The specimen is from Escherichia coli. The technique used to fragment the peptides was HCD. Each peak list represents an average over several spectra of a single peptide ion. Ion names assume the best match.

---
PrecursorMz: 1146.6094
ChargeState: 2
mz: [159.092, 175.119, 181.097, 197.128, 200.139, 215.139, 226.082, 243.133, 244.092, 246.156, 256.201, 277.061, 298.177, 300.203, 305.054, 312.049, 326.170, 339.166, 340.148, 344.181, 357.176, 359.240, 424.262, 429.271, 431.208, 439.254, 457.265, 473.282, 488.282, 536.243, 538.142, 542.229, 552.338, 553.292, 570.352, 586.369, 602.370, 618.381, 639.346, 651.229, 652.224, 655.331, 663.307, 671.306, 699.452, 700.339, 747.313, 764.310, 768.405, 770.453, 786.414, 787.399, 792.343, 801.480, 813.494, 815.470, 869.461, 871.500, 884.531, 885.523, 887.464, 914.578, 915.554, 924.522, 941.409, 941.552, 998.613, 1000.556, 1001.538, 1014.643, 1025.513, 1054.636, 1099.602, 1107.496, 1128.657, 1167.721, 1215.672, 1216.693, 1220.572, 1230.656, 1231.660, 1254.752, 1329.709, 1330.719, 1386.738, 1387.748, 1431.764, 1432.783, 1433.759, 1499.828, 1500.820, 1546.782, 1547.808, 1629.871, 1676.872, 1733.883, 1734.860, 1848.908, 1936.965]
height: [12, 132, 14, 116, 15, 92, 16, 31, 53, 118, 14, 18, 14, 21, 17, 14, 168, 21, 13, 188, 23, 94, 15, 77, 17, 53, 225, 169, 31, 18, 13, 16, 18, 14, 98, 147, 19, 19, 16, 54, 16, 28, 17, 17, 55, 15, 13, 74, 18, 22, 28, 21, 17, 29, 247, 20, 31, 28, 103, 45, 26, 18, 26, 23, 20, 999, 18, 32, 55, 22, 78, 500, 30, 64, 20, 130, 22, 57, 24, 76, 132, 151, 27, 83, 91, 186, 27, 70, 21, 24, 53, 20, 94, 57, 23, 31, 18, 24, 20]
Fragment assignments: 175.119 -> y1 +R | 246.156 -> y2 +A | 359.240 -> y3 +I | 473.282 -> y4 +N | 586.369 -> y5 +L | 699.452 -> y6 +I | 813.494 -> y7 +N | 884.531 -> y8 +A | 941.552 -> y9 +G | 1054.636 -> y10 +I | 1167.721 -> y11 +I | 1254.752 -> y12 +S | 215.139 -> b2 +LT | 344.181 -> b3 +E | 457.265 -> b4 +I | 570.352 -> b5 +L | 887.464 -> b8 +SET | 924.522 -> y9-NH3 | 1387.748 -> y13-H2O | 197.128 -> b2-H2O | 326.170 -> b3-H2O | 439.254 -> b4-H2O | 552.338 -> b5-H2O | 869.461 -> b8-H2O | 1107.496 -> b10-H2O | 1220.572 -> b11-H2O | 429.271 -> a4 | 243.133 -> internal-EI | 431.208 -> internal-LSET | 885.523 -> y8 iso1
Best match: LTEILSETC(triox)SIIGANILNIAR - 99%
Molecular formula: C97H170N26O35S
Calculated monoisotopic mass: 2291.2043 Da
Matched intensity: 67%
Bond coverage: 17 of 20
Protein: S-adenosylmethionine decarboxylase proenzyme (speD, P0A7F6)
Protein positions: 48-68
Order not fixed by the main ion series: L1-T2, S6-T8